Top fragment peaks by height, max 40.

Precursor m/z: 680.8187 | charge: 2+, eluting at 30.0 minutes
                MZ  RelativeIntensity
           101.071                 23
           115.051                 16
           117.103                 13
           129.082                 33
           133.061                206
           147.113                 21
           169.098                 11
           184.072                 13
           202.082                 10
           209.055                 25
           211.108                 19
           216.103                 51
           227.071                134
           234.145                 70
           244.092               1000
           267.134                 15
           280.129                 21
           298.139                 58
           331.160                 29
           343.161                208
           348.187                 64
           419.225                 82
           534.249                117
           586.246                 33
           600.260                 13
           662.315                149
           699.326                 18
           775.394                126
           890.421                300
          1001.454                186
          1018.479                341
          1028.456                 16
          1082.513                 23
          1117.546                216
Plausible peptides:
#1 DQVQDLQDANSK	99%
Mods: none | Molecular formula: C54H89N17O24 | Precursor mass error: -2.8 ppm | Neutral mass: 1359.623 Da | Order taken from the database: D1-Q2
Fragment ions: b2 (244.092); y9 (1018.479); y8 (890.421); y10 (1117.546); b3 (343.161); y9-17 (1001.454); y6 (662.315); y7 (775.394); y5 (534.249); y4 (419.225); y2 (234.145); y3 (348.187); b5 (586.246); y3-17 (331.160); imm. Q (101.071); y1 (147.113); b6 (699.326); internal NS-18 (184.072); internal NS (202.082)

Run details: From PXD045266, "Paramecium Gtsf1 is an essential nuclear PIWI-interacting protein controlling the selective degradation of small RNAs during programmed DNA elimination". Origin (species): Paramecium triaurelia. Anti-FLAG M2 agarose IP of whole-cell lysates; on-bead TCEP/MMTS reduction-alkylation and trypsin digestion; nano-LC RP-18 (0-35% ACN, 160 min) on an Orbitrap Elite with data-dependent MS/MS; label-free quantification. Recorded for this sample: strain: 51; material: whole cells; time: about 1.5 h before onset of autogamy; extract: anti-FLAG immunoprecipitation. Proteins were subjected to digestion with trypsin. The peptides were measured on LTQ Orbitrap Elite.